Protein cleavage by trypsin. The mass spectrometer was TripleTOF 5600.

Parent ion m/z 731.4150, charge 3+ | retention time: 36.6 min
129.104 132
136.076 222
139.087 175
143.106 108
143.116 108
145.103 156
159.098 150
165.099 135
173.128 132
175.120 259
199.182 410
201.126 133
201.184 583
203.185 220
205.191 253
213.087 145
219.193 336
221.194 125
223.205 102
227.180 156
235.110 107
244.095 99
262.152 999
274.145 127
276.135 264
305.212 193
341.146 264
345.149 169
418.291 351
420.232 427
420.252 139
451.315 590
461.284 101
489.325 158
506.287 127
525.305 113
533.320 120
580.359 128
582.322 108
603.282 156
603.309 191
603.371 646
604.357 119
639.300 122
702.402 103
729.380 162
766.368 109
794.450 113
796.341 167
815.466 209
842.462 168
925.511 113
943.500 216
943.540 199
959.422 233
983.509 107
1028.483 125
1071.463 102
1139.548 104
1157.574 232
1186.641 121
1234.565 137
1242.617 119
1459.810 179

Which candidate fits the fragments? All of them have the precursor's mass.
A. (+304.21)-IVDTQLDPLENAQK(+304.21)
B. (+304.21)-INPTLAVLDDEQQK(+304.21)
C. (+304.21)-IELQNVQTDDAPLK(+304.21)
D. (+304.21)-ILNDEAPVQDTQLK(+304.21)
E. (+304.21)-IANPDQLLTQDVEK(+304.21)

(+304.21)-IANPDQLLTQDVEK(+304.21), choice E.

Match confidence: 0.99
Peak annotations:
451.315: y1
580.359: y2
794.450: y4
418.291: b1
489.325: b2
603.371: b3
815.466: b5
943.500: b6
925.511: b6-H2O
305.212: intact tag